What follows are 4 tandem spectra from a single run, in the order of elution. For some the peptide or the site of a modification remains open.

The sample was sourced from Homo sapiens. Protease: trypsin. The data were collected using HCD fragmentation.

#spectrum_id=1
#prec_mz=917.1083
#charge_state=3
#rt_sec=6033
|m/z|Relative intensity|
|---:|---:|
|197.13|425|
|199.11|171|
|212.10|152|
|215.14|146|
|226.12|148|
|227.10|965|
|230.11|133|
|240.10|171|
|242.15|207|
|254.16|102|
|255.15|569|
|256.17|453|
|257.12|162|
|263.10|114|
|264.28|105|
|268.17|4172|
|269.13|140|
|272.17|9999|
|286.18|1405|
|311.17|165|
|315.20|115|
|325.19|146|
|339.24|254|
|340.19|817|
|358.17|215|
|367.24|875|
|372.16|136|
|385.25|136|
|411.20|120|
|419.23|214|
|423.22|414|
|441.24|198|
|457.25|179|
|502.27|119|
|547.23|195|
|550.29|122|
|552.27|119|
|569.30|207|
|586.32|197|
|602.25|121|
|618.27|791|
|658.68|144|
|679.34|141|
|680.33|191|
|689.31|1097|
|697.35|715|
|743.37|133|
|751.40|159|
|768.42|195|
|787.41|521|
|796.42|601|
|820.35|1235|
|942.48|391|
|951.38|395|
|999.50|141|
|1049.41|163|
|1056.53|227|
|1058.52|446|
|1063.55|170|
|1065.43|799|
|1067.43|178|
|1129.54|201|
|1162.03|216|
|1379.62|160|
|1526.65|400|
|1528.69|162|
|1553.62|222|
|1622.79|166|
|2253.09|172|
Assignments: int(VP) (197.13) | int(PE-28) (199.11) | int(TQ-18) (212.10) | int(LT) (215.14) | int(PE) (227.10) | int(TQ) (230.11) | y2-18 (254.16) | y2-17 (255.15) | int(QQ) (257.12) | int(FD) (263.10) | y2 (272.17) | b3-18 (311.17) | int(PEL) (340.19) | int(TQQ) (358.17) | int(PELT) (441.24) | y4 (547.23) | int(PELTQ) (569.30) | y5 (618.27) | y6 (689.31) | y7 (820.35) | y8 (951.38) | y9 (1065.43) | y13 (1526.65)
Proposed peptides: {"[Carbamyl]-ALTVPELTQQVFDAKNMMAAC[Carbamidomethyl]DPR": 0.60, "ALTVPELTQQVFDAK[Carbamyl]NMMAAC[Carbamidomethyl]DPR": 0.25}
Localization is not certain.
Measured neutral mass: 2748.303 Da

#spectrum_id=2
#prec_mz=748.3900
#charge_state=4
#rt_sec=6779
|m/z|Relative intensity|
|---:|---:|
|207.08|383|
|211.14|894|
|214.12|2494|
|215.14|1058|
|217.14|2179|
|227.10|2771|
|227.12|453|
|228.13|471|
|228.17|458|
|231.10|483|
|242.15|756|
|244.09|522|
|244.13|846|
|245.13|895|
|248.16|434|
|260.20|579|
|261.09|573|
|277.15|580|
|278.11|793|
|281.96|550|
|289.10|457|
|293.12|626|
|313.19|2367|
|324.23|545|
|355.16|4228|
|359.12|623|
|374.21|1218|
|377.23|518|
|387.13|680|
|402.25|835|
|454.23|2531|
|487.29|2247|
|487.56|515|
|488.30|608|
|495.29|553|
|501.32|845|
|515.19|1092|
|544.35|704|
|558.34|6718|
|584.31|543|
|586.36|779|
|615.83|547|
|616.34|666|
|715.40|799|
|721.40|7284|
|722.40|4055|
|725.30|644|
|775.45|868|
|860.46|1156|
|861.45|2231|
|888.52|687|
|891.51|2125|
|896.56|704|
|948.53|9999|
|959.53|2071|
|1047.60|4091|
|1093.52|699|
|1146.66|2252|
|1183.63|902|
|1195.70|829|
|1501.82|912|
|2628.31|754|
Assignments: int(PI) (211.14) | int(VGG) (214.12) | a2 (217.14) | int(EP) (227.10) | b2-18 (227.12) | int(QV) (228.13) | b2 (245.13) | int(ME) (261.09) | int(IY) (277.15) | int(VVGG) (313.19) | int(PEQ) (355.16) | int(PIY) (374.21) | int(Q[Deamidated]C[Carbamidomethyl]P) (387.13) | y3 (402.25) | int(PEQV) (454.23) | int(PIYL) (487.29) | y4 (501.32) | int(C[Carbamidomethyl]PEQ) (515.19) | y5 (558.34) | b5 (584.31) | int(PIYLVE) (715.40) | y6 (721.40) | b7 (860.46) | y8 (891.51) | y9 (948.53) | b8 (959.53) | y10 (1047.60) | y11 (1146.66) | b10-18 (1183.63)
Proposed peptides: {"LMEPIYLVEIQ[Deamidated]C[Carbamidomethyl]PEQVVGGIYGVLNR": 0.45, "LMEPIYLVEIQC[Carbamidomethyl]PEQ[Deamidated]VVGGIYGVLNR": 0.40, "LMEPIYLVEIQC[Carbamidomethyl]PEQVVGGIYGVLNR via the M+1 peak": 0.05}
Measured neutral mass: 2989.531 Da

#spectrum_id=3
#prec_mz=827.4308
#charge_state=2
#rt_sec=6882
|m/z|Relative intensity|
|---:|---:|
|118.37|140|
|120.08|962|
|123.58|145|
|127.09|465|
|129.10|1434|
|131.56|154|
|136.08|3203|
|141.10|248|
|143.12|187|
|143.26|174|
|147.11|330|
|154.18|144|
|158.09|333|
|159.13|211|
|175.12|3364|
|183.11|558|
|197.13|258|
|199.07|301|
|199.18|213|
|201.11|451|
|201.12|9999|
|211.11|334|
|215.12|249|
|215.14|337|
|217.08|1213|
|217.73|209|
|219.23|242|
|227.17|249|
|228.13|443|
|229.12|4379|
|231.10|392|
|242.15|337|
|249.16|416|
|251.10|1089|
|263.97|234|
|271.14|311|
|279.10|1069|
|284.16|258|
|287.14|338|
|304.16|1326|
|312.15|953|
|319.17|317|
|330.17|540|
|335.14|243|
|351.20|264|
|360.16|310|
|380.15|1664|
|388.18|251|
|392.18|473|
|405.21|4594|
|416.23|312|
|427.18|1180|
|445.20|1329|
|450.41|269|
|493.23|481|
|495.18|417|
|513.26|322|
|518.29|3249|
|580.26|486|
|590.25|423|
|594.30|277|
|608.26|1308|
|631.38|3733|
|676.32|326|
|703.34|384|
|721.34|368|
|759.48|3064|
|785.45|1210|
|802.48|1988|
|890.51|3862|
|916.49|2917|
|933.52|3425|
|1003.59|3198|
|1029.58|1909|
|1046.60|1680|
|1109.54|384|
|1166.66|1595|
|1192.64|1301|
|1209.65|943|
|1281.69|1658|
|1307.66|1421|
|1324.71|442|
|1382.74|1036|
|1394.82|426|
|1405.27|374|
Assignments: imm Y (136.08) | y1-17 (158.09) | y1 (175.12) | int(LT-18) (197.13) | int(TD-18) (199.07) | int(IL-28) (199.18) | a2 (201.12) | b2-18 (211.11) | int(LT) (215.14) | int(TD) (217.08) | int(IL) (227.17) | b2 (229.12) | int(TE) (231.10) | int(DY-28) (251.10) | int(DY) (279.10) | y2-17 (287.14) | y2 (304.16) | b3-18 (312.15) | b3 (330.17) | int(TDY) (380.15) | y3-17 (388.18) | int(DYL) (392.18) | y3 (405.21) | int(LMK[Carbamyl]) (416.23) | b4-18 (427.18) | b4 (445.20) | int(LTDY) (493.23) | y4 (518.29) | a5 (580.26) | b5-18 (590.25) | b5 (608.26) | y5 (631.38) | b6-18 (703.34) | b6 (721.34) | y6-17 (785.45) | y6 (802.48) | y7-17 (916.49) | y7 (933.52) | y8-17 (1029.58) | y8 (1046.60) | y9-17 (1192.64) | y10-17 (1307.66)
Proposed peptides: {"DLTDYLMK[Carbamyl]ILTER": 0.99}
Modifications: carbamylation on K8
Explained intensity: 70%
Bond coverage: 11 of 12
Measured neutral mass: 1652.847 Da

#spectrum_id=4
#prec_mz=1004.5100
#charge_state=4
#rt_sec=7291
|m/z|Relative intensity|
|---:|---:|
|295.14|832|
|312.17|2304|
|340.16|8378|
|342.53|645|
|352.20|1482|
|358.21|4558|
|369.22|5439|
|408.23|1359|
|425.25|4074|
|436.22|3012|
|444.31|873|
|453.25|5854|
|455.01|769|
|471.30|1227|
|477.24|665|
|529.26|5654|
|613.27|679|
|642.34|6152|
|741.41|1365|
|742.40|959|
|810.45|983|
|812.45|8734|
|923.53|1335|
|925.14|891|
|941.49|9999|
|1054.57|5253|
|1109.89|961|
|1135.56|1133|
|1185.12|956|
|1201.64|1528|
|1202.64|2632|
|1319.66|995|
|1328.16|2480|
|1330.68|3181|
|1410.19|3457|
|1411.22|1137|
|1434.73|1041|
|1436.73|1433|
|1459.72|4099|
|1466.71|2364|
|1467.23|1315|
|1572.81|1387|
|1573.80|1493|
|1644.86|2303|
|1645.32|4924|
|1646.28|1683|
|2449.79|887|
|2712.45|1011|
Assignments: int(PGGQ) (340.16) | y3-17 (352.20) | int(LPF) (358.21) | y3 (369.22) | int(PGGQL) (453.25) | int(LPFL) (471.30) | y4 (529.26) | b6 (613.27) | y5 (642.34) | y6 (741.41) | y7 (812.45) | y8 (941.49) | y9 (1054.57) | y10 (1201.64) | y10 isotope (1202.64) | y23-17^2 (1319.66) | y23^2 (1328.16) | y11 (1330.68) | y12 (1459.72) | y13 (1572.81) | y28^2 (1644.86)
Proposed peptides: {"LC[Carbamidomethyl]PGGQLPFLLYGTEVHTDTNKIEEFLEAVLC[Carbamidomethyl]PPR via the M+1 peak": 0.50, "LC[Carbamidomethyl]PGGQLPFLLYGTEVHTDTN[Deamidated]KIEEFLEAVLC[Carbamidomethyl]PPR": 0.35}
The 1 Da shift has two readings: isotope or deamidation.
Measured neutral mass: 4014.011 Da (M+1 peak)